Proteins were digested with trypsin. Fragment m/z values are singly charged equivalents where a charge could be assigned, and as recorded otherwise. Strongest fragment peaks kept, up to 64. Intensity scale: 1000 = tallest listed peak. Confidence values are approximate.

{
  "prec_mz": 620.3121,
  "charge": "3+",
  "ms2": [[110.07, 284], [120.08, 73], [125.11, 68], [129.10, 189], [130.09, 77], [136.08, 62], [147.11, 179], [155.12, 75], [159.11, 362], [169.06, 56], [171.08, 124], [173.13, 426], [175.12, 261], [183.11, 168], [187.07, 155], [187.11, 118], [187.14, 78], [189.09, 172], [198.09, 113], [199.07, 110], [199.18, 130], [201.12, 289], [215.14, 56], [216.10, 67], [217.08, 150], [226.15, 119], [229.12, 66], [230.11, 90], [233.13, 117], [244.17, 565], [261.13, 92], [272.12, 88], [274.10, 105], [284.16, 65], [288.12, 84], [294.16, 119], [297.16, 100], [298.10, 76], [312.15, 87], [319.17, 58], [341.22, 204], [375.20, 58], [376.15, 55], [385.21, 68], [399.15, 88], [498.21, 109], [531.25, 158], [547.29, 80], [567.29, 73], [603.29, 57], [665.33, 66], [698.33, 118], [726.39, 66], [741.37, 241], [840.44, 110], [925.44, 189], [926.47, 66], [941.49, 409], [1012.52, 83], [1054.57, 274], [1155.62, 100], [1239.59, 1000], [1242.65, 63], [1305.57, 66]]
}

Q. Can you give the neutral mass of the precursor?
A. 1857.914 Da, the result of (m/z minus 1.00728) times 3.

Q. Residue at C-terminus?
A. Lysine, written K.

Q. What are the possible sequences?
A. LSEGETSTITVGHTAMPK
Confidence: confident, 99%

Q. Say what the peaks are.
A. 110.07 (imm. H), 129.10 (y1-H2O), 130.09 (y1-NH3), 147.11 (y1), 173.13 (a2), 183.11 (b2-H2O), 201.12 (b2), 226.15 (y2-H2O), 244.17 (y2), 274.10 (int. SEG), 288.12 (int. GET), 294.16 (int. VGH), 312.15 (b3-H2O), 375.20 (y3), 547.29 (y5), 741.37 (y7), 840.44 (y8), 941.49 (y9), 1054.57 (y10), 1155.62 (y11), 1242.65 (y12)

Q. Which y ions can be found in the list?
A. y1, y2, y3, y5, y7, y8, y9, y10, y11 and y12.

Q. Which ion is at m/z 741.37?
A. m/z 741.37 is assigned as y7, that is, the last 7 residues (GHTAMPK), charge 1+.